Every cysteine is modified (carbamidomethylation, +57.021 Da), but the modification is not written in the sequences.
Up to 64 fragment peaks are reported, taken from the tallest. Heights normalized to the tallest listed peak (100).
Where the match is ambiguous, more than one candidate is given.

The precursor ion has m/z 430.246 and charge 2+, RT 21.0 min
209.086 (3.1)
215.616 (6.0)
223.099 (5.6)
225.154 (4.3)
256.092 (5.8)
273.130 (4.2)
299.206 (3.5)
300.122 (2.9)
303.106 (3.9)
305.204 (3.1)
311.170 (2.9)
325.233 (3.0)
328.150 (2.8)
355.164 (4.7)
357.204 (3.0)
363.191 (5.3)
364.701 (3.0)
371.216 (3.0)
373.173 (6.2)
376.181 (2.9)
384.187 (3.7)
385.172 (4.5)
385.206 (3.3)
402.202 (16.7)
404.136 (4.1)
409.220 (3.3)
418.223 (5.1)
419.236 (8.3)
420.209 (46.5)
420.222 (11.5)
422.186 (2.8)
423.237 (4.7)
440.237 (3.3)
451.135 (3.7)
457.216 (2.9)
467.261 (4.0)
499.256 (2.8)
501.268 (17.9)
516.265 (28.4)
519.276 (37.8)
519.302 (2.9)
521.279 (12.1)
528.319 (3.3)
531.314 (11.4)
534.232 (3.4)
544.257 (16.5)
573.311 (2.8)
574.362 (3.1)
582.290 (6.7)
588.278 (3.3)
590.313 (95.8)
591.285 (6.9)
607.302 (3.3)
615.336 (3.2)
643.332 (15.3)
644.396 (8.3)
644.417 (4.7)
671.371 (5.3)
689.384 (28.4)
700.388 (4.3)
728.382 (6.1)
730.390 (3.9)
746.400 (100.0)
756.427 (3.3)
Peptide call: IGVAVGTDK
Certainty: 99%
Formula: C37H66N10O13; Explained intensity: 56%; Backbone bonds with an ion: 6 of 8; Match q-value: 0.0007; Source protein: Dihydrolipoyllysine-residue succinyltransferase component of 2-oxoglutarate dehydrogenase complex (sucB, A0A0H3C529); Residues: 266-274; Organism: Caulobacter vibrioides; Measured neutral mass: 858.477 Da; Stretches of unproven order: T7-K9
Ions assigned:
209.086 (3.1) (none)
215.616 (6.0) (none)
223.099 (5.6) (none)
225.154 (4.3) (none)
256.092 (5.8) (none)
273.130 (4.2) (none)
299.206 (3.5) (none)
300.122 (2.9) (none)
303.106 (3.9) (none)
305.204 (3.1) (none)
311.170 (2.9) (none)
325.233 (3.0) (none)
328.150 (2.8) (none)
355.164 (4.7) (none)
357.204 (3.0) (none)
363.191 (5.3) (y3)
364.701 (3.0) (y8-H2O^2)
371.216 (3.0) (none)
373.173 (6.2) (internal VGTD)
376.181 (2.9) (none)
384.187 (3.7) (none)
385.172 (4.5) (none)
385.206 (3.3) (none)
402.202 (16.7) (y4-H2O)
404.136 (4.1) (none)
409.220 (3.3) (none)
418.223 (5.1) (none)
419.236 (8.3) (none)
420.209 (46.5) (y4)
420.222 (11.5) (none)
422.186 (2.8) (none)
423.237 (4.7) (none)
440.237 (3.3) (none)
451.135 (3.7) (none)
457.216 (2.9) (none)
467.261 (4.0) (none)
499.256 (2.8) (none)
501.268 (17.9) (y5-H2O)
516.265 (28.4) (none)
519.276 (37.8) (y5)
519.302 (2.9) (none)
521.279 (12.1) (none)
528.319 (3.3) (none)
531.314 (11.4) (none)
534.232 (3.4) (none)
544.257 (16.5) (none)
573.311 (2.8) (none)
574.362 (3.1) (none)
582.290 (6.7) (none)
588.278 (3.3) (none)
590.313 (95.8) (y6)
591.285 (6.9) (none)
607.302 (3.3) (none)
615.336 (3.2) (none)
643.332 (15.3) (none)
644.396 (8.3) (none)
644.417 (4.7) (none)
671.371 (5.3) (y7-H2O)
689.384 (28.4) (y7)
700.388 (4.3) (none)
728.382 (6.1) (none)
730.390 (3.9) (none)
746.400 (100.0) (y8)
756.427 (3.3) (none)

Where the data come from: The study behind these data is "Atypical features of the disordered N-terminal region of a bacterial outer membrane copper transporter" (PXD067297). The sample derives from Caulobacter vibrioides NA1000. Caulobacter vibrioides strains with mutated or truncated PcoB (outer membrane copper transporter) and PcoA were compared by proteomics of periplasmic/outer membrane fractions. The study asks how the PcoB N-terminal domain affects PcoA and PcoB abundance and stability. Sample details: strain: NA1000; medium: PYE. The proteins were cleaved with trypsin. Mass spectrometer: timsTOF Pro.